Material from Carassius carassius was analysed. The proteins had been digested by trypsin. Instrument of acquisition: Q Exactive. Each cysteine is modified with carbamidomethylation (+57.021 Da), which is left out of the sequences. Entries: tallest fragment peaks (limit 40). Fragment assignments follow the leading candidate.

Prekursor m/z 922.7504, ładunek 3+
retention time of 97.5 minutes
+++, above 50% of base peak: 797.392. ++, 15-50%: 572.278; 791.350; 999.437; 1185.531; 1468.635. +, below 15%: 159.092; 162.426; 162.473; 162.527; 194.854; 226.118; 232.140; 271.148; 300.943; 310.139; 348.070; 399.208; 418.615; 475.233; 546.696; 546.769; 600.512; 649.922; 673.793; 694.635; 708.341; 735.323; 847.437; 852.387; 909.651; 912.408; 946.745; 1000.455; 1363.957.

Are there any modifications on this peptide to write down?
None to report.

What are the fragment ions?
232.140 (y2); 475.233 (y4); 572.278 (y5); 797.392 (y7); 912.408 (y8); 999.437 (y9); 1185.531 (y10); 271.148 (b2); 399.208 (b3); 708.341 (b6); 852.387 (b8); 1468.635 (b13); 791.350 (b14++); 226.118 (internal-QP); 310.139 (internal-PPD); 159.092 (Imm-W)

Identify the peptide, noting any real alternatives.
NRQPPDSGPMCDLLWSDPQPQDGR [confident]

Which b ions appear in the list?
b2, b3, b6, b8, b13 and b14.

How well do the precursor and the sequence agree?
Taking 922.7501 as the calculated m/z, the error equals +0.3 ppm.

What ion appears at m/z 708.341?
m/z 708.341: b6, the first 6 residues (NRQPPD), charge 1+.